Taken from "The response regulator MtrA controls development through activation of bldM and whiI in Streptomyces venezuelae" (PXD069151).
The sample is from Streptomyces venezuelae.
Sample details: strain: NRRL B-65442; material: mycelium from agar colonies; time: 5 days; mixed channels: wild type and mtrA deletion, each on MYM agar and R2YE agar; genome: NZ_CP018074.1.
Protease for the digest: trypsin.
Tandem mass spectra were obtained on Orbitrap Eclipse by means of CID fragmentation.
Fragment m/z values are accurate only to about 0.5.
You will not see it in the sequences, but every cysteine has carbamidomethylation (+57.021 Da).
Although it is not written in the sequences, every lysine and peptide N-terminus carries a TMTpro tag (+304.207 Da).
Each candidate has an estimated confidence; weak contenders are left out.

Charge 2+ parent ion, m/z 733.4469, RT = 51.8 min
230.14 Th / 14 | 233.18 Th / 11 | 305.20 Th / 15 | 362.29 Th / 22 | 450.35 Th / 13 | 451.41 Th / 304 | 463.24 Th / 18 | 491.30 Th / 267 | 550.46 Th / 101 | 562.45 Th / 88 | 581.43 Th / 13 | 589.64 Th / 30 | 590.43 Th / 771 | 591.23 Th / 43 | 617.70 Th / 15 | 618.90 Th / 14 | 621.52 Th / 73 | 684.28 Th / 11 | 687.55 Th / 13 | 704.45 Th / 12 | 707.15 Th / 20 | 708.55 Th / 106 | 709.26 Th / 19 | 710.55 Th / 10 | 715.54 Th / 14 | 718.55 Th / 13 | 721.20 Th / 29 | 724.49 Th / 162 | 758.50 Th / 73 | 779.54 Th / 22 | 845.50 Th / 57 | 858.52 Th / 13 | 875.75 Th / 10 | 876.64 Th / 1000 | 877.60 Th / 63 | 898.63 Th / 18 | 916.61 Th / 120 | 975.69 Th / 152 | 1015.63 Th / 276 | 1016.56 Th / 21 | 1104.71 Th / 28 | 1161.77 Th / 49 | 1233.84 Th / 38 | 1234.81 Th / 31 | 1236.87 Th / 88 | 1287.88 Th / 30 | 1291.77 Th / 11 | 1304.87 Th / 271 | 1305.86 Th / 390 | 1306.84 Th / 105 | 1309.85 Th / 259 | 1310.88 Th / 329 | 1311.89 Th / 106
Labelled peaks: y1 +K (451.41), y2 +V (550.46), y3 +A (621.52), y4 +S (708.55), y5 +A (779.54), y6 +P (876.64), y7 +V (975.69), y8 +E (1104.71), b1 +G (362.29), b2 +E (491.30), b3 +V (590.43), b5 +PA (758.50), b6 +S (845.50), b7 +A (916.61), b8 +V (1015.63), a3 (562.45), precursor-H2O 2+ (724.49), b3 iso1 (591.23), y6 iso1 (877.60), b8 iso1 (1016.56)
Proposed peptide: GEVPASAVK
Assignment confidence: near certain
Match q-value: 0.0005
Protein: Pyruvate dehydrogenase E1 component (aceE, A0A5P2AWQ0)
Protein positions: 885-893
Species: Streptomyces venezuelae
Precursor neutral mass: 1464.879 Da
Residues whose order the peaks leave open: none